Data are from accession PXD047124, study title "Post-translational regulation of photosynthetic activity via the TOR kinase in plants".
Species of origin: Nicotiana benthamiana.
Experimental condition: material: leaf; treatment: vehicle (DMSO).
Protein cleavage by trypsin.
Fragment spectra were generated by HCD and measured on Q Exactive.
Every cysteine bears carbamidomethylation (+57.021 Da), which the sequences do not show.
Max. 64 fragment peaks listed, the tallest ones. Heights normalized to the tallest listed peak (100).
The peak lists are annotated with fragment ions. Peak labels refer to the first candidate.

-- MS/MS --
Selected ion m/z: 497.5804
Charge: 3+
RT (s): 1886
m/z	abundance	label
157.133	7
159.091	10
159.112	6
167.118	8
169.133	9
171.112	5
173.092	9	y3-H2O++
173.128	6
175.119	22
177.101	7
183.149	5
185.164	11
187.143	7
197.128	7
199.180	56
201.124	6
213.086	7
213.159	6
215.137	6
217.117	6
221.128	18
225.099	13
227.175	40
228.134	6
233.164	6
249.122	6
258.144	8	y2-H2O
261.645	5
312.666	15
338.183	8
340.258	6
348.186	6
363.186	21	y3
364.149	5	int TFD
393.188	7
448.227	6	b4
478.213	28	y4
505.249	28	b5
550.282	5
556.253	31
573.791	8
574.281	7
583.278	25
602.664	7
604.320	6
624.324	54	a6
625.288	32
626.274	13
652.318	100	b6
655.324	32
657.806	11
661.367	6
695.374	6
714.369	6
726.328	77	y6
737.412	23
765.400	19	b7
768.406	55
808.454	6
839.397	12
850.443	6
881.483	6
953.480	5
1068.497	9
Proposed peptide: SRGFGFITFDSEK - near certain
Modifications: none | Monoisotopic mass: 1489.7201 Da | Matched intensity: 35% | Cleavages seen: 6 of 12 | Protein match: Heterogeneous nuclear ribonucleoprotein 1 (LOC104222707, A0A1U7VWW5) | Position in protein: 178-190 | Order not shown by the fragments: S1-F4, T8-F9, S11-K13